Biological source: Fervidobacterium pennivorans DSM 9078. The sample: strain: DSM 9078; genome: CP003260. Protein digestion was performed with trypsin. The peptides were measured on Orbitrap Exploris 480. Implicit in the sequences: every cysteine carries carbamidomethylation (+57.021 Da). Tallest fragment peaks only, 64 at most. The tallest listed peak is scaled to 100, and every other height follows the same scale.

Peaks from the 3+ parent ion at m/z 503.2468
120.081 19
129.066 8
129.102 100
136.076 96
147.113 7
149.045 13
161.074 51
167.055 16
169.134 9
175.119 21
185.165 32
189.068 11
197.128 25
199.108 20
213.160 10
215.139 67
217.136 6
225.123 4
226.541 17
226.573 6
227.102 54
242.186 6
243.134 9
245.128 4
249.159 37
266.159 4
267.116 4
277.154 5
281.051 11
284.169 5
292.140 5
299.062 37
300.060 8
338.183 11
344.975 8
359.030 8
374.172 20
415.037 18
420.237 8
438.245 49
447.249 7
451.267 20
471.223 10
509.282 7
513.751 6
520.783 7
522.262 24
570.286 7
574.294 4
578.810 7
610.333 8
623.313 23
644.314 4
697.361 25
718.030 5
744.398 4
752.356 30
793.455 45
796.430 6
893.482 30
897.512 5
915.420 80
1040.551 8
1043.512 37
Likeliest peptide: GMYIKYEGDIYR - 99%
Mods: none
Molecular formula: C69H102N16O20S
Precursor mass error: +0.6 ppm
Backbone bonds with an ion: 9 of 11
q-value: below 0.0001
Observed mass: 1506.719 Da
Marked peaks: 136.08 [Imm-Y] | 161.07 [a2] | 175.12 [y1] | 189.07 [b2] | 338.18 [y2] | 451.27 [y3] | 513.75 [y8-NH3^2] | 522.26 [y8^2] | 570.29 [y9-NH3^2] | 578.81 [y9^2] | 623.31 [y5] | 752.36 [y6] | 915.42 [y7] | 1043.51 [y8]
Probably mixed in: EIPEFPVSTAPGHK (3+), giving 147.11 [y1] | 243.13 [b2] | 284.17 [y2] | 438.25 [y4] | 509.28 [y5] | 610.33 [y6] | 697.36 [y7] | 796.43 [y8] | 893.48 [y9] | 1040.55 [y10]